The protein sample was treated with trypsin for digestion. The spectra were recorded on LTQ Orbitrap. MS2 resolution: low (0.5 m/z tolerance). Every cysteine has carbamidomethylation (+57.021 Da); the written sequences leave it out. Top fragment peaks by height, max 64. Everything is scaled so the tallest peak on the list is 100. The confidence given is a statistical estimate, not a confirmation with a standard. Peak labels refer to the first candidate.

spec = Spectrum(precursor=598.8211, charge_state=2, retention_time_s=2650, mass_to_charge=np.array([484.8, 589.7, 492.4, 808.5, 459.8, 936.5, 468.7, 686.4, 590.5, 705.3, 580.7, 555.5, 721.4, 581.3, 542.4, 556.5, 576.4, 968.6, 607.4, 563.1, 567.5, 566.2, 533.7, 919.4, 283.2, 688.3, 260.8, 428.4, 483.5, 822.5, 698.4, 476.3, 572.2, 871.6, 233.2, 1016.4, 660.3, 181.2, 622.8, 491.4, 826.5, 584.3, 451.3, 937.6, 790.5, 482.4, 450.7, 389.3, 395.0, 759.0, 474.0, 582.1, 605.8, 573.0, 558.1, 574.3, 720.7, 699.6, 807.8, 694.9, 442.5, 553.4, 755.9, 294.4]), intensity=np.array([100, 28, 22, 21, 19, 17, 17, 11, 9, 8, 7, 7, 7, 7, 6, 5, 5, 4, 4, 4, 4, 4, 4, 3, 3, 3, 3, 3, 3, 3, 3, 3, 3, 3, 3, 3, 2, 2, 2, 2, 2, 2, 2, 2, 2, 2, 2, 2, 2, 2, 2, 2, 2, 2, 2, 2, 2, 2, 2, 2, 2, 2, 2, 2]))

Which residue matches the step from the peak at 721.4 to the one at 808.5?
Taking the difference yields 87.1, in agreement with serine (S), residue mass 87.0.

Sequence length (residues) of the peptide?
A total of 10 residues.

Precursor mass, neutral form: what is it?
1195.628 Da, obtained as 2 × (m/z − 1.00728).

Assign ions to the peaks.
y1	181.2
a2	233.2
b3	389.3
y8-H2O 2+	459.8
y8 2+	468.7
b4	476.3
y4	492.4
y9 2+	542.4
b5-H2O	572.2
precursor-H2O 2+	589.7
y5	607.4
b6-NH3	688.3
b6	705.3
y6	721.4
y7-H2O	790.5
y7	808.5
y8	936.5
y8 M+1	937.6

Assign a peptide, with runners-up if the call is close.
{"LFQSNDPTLR[Label:13C(6)]": 0.99}

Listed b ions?
b3, b4 and b6.

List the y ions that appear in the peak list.
y1, y4, y5, y6, y7, y8 and y9.